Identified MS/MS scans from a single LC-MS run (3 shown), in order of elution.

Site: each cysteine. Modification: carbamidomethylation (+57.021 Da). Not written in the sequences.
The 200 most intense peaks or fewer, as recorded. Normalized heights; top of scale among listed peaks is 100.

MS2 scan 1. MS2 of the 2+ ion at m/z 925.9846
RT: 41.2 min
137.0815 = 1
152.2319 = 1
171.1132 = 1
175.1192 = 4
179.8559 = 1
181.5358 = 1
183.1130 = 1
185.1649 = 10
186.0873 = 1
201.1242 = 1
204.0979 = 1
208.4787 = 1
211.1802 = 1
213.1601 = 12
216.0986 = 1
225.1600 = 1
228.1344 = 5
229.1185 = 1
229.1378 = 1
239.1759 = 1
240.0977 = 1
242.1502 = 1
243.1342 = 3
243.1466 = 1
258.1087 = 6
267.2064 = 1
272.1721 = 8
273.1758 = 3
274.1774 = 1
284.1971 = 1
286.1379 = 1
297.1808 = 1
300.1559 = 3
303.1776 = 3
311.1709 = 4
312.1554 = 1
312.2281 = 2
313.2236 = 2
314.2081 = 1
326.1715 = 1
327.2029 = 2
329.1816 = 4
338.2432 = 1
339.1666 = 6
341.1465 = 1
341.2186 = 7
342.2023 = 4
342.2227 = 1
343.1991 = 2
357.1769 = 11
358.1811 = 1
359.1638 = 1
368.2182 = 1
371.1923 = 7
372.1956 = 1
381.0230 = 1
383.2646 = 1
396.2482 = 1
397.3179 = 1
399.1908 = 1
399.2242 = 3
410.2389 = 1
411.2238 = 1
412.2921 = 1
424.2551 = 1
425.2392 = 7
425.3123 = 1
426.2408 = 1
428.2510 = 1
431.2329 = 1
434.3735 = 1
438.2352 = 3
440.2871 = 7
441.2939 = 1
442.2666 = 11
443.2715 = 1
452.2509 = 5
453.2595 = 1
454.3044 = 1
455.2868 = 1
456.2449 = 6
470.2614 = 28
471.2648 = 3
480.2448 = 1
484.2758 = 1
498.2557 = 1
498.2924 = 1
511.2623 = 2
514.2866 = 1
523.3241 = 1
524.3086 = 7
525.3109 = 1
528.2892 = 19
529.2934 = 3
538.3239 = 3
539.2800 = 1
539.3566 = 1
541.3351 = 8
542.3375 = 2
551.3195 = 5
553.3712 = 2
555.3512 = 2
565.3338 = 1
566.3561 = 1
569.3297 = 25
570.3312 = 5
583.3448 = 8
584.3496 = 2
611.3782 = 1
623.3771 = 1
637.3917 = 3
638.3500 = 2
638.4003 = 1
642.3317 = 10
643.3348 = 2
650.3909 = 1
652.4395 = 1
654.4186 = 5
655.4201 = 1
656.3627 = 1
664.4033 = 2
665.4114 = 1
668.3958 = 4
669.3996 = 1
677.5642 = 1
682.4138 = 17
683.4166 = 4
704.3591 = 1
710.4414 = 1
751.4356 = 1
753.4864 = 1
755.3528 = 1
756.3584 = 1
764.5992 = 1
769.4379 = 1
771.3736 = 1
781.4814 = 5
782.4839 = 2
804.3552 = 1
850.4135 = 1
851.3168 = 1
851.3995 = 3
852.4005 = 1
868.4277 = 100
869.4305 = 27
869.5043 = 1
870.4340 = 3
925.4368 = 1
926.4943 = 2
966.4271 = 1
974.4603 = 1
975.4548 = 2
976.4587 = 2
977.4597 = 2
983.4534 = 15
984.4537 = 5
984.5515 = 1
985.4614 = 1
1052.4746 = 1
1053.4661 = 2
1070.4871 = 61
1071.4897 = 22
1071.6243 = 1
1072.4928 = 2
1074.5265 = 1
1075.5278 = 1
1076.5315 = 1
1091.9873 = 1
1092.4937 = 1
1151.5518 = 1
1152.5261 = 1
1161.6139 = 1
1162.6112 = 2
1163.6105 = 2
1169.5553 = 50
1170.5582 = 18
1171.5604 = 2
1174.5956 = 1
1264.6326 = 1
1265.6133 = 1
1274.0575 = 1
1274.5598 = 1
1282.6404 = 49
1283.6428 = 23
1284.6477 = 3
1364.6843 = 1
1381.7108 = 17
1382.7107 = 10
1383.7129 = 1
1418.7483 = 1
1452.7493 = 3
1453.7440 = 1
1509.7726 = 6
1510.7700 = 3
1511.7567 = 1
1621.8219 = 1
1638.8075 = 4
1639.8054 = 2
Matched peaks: 175.12 is y1 +R, 303.18 is y2 +Q, 431.23 is y3 +Q, 528.29 is y4 +P, 642.33 is y5 +N, 771.37 is y6 +E, 868.43 is y7 +P, 983.45 is y8 +D, 1070.49 is y9 +S, 1169.56 is y10 +V, 1282.64 is y11 +L, 1381.71 is y12 +V, 1452.75 is y13 +A, 1509.77 is y14 +G, 1638.81 is y15 +E, 213.16 is b2 +VL, 342.20 is b3 +E, 399.22 is b4 +G, 470.26 is b5 +A, 569.33 is b6 +V, 682.41 is b7 +L, 781.48 is b8 +V, 511.26 is y4-NH3, 850.41 is y7-H2O, 851.40 is y7-NH3, 966.43 is y8-NH3, 1052.47 is y9-H2O, 1053.47 is y9-NH3, 1151.55 is y10-H2O, 1152.53 is y10-NH3, 1264.63 is y11-H2O, 1265.61 is y11-NH3, 1364.68 is y12-NH3, 452.25 is b5-H2O, 551.32 is b6-H2O, 664.40 is b7-H2O, 185.16 is a2, 314.21 is a3, 442.27 is a5, 541.34 is a6, 654.42 is a7, 753.49 is a8, 171.11 is internal AV, 228.13 is internal GAV, 240.10 is internal EGA-H2O, 243.13 is internal LE, 258.11 is internal EGA, 284.20 is internal AVL, 300.16 is internal LEG, 312.23 is internal VLV, 341.15 is internal PEN, 341.22 is internal GAVL, 357.18 is internal EGAV, 371.19 is internal LEGA, 383.26 is internal AVLV, 399.19 is internal VSDP, 229.14 is internal GAV isotope, 342.22 is internal GAVL isotope, 358.18 is internal EGAV isotope, 372.20 is internal LEGA isotope, 443.27 is a5 isotope, 471.26 is b5 isotope, 529.29 is y4 isotope, 542.34 is a6 isotope, 570.33 is b6 isotope, 643.33 is y5 isotope, 655.42 is a7 isotope, 665.41 is b7-H2O isotope, 683.42 is b7 isotope, 782.48 is b8 isotope, 852.40 is y7-NH3 isotope, 869.43 is y7 isotope, 870.43 is y7 2nd isotope, 984.45 is y8 isotope, 985.46 is y8 2nd isotope, 1071.49 is y9 isotope, 1072.49 is y9 2nd isotope, 1170.56 is y10 isotope, 1171.56 is y10 2nd isotope, 1283.64 is y11 isotope, 1284.65 is y11 2nd isotope, 1382.71 is y12 isotope, 1383.71 is y12 2nd isotope, 1453.74 is y13 isotope, 1510.77 is y14 isotope, 1639.81 is y15 isotope
Interpretation: VLEGAVLVSDPENPQQR 0.99
Precursor error: +0.7 ppm
Backbone bonds with an ion: 15 of 16
From protein: Sll1892 protein (sll1892, P74107)
Neutral mass: 1849.955 Da

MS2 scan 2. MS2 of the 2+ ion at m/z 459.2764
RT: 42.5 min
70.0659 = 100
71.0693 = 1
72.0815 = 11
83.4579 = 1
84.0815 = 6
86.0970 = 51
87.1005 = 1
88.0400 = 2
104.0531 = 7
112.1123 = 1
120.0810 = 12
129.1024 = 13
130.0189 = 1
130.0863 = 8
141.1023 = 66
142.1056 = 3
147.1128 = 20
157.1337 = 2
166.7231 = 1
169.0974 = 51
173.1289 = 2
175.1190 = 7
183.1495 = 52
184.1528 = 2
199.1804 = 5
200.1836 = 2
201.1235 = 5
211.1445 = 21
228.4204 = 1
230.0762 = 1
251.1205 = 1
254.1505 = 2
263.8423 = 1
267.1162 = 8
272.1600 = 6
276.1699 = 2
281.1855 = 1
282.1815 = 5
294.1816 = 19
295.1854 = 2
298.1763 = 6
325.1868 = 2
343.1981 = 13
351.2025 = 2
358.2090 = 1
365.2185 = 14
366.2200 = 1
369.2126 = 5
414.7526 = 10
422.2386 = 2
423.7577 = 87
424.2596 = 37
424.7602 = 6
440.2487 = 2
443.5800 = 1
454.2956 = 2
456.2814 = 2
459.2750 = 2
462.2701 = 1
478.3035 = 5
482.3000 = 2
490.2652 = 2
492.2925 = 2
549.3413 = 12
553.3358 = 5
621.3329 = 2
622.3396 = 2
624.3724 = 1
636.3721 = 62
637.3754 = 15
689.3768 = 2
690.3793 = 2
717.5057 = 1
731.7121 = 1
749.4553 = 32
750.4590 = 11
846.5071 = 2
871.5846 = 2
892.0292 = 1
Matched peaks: 147.11 is y1 +K, 294.18 is y2 +F, 365.22 is y3 +A, 478.30 is y4 +L, 549.34 is y5 +A, 636.37 is y6 +S, 749.46 is y7 +L, 846.51 is y8 +P, 423.76 is y8++, 169.10 is b2 +AP, 282.18 is b3 +L, 369.21 is b4 +S, 440.25 is b5 +A, 553.34 is b6 +L, 624.37 is b7 +A, 129.10 is y1-H2O, 130.09 is y1-NH3, 276.17 is y2-H2O, 414.75 is y8-H2O++, 351.20 is b4-H2O, 422.24 is b5-H2O, 141.10 is a2, 459.28 is prec++, 173.13 is internal LS-CO, 183.15 is internal PL-CO, 201.12 is internal LS, 211.14 is internal PL, 254.15 is internal LSA-H2O, 272.16 is internal LSA, 298.18 is internal PLS, 343.20 is internal SALA, 482.30 is internal PLSAL, 70.07 is imm(P), 84.08 is imm(K-NH3), 86.10 is imm(L/I), 120.08 is imm(F), 71.07 is imm(P) isotope, 87.10 is imm(L/I) isotope, 142.11 is a2 isotope, 184.15 is internal PL-CO isotope, 295.19 is y2 isotope, 366.22 is y3 isotope, 424.26 is y8++ isotope, 424.76 is y8++ 2nd isotope, 637.38 is y6 isotope, 750.46 is y7 isotope
Interpretation: APLSALAFK 0.99
Precursor error: +0.0 ppm
Backbone bonds with an ion: 8 of 8
From protein: Elongation factor G 2 (fusB, P74228)
Neutral mass: 916.538 Da

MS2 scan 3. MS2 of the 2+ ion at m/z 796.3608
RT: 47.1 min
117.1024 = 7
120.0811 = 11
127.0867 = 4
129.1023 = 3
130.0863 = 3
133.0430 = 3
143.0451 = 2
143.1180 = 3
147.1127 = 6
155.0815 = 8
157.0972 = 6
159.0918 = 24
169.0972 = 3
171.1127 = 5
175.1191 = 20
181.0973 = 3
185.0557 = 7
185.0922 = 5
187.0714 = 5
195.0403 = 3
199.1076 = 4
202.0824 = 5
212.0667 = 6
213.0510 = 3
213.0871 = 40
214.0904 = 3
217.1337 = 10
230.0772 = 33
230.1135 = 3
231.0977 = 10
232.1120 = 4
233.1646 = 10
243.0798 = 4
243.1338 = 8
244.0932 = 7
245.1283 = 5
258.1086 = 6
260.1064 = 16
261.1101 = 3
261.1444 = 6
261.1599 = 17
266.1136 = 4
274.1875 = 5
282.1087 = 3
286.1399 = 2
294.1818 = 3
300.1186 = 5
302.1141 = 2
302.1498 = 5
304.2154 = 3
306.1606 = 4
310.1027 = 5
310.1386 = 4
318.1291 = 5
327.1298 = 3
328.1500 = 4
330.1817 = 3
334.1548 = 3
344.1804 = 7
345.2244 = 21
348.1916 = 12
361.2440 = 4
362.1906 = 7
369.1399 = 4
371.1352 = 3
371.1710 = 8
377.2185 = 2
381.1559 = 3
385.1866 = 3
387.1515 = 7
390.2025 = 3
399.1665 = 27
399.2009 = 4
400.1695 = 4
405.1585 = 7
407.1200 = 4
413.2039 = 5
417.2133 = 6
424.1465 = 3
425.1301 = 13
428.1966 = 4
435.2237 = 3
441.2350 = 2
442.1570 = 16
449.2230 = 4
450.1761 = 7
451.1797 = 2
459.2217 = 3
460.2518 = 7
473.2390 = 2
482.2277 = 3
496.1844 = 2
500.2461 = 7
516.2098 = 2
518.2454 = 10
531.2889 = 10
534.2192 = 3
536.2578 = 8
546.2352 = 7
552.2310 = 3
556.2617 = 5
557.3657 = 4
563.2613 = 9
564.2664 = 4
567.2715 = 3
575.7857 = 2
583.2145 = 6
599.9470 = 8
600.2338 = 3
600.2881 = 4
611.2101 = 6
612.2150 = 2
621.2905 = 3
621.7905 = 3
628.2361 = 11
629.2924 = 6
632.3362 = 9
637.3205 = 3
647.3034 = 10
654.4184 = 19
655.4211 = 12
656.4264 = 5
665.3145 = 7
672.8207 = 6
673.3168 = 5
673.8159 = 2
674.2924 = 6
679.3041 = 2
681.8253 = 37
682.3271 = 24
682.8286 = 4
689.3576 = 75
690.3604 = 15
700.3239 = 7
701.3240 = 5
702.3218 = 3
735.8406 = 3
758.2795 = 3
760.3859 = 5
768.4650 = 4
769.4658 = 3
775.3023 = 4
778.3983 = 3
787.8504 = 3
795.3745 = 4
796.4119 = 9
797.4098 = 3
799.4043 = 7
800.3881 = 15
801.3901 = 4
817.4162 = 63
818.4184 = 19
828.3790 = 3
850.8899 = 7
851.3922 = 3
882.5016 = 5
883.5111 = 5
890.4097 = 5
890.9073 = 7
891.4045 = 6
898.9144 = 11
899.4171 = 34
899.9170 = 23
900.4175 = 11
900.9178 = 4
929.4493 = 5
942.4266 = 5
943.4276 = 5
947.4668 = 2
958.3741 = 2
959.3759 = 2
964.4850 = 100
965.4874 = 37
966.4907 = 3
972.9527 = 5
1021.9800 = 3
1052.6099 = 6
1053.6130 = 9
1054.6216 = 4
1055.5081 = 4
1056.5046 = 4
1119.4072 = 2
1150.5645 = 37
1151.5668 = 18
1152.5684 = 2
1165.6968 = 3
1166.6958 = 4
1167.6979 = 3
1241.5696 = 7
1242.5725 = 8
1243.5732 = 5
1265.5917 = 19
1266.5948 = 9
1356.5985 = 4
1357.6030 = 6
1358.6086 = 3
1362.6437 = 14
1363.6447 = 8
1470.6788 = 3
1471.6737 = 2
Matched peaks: 175.12 is y1 +R, 274.19 is y2 +V, 345.22 is y3 +A, 460.25 is y4 +D, 531.29 is y5 +A, 632.34 is y6 +T, 689.36 is y7 +G, 817.42 is y8 +Q, 964.49 is y9 +F, 1150.56 is y10 +W, 575.79 is y10++, 1265.59 is y11 +D, 1362.64 is y12 +P, 681.83 is y12++, 230.08 is b2 +DN, 327.13 is b3 +P, 442.16 is b4 +D, 628.24 is b5 +W, 775.30 is b6 +F, 799.40 is y8-H2O, 800.39 is y8-NH3, 947.47 is y9-NH3, 567.27 is y10-NH3++, 672.82 is y12-H2O++, 212.07 is b2-H2O, 213.05 is b2-NH3, 310.10 is b3-NH3, 424.15 is b4-H2O, 425.13 is b4-NH3, 611.21 is b5-NH3, 758.28 is b6-NH3, 202.08 is a2, 787.85 is prec-NH3++, 143.12 is internal AV-CO, 171.11 is internal AV, 185.09 is internal PD-CO, 187.07 is internal AD, 213.09 is internal PD, 230.11 is internal GTA, 258.11 is internal ADA, 286.14 is internal DAV, 302.11 is internal DW, 306.16 is internal WF-CO, 334.15 is internal WF, 399.17 is internal PDW, 546.24 is internal PDWF, 674.29 is internal PDWFQ, 120.08 is imm(F), 159.09 is imm(W), 214.09 is internal PD isotope, 400.17 is internal PDW isotope, 612.22 is b5-NH3 isotope, 673.32 is y12-H2O++ isotope, 673.82 is y12-H2O++ 2nd isotope, 682.33 is y12++ isotope, 682.83 is y12++ 2nd isotope, 690.36 is y7 isotope, 801.39 is y8-NH3 isotope, 818.42 is y8 isotope, 965.49 is y9 isotope, 966.49 is y9 2nd isotope, 1151.57 is y10 isotope, 1152.57 is y10 2nd isotope, 1266.59 is y11 isotope, 1363.64 is y12 isotope
Interpretation: DNPDWFQGTADAVR 0.99
Precursor error: +0.5 ppm
Backbone bonds with an ion: 12 of 13
From protein: Glucose-1-phosphate adenylyltransferase (glgC, P52415)
Neutral mass: 1590.707 Da

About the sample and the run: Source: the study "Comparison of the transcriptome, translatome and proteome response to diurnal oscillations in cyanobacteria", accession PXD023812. Material from Synechocystis sp. PCC 6803 substr. GT-I was analysed. Conditions of this sample: strain: PCC 6803 substrain GT-I; material: cells; medium: BG-11; setting: turbidostat photobioreactor, artificial day-night light regime, 7% CO2. Enzyme: trypsin. Spectra were recorded on Q Exactive HF using HCD fragmentation.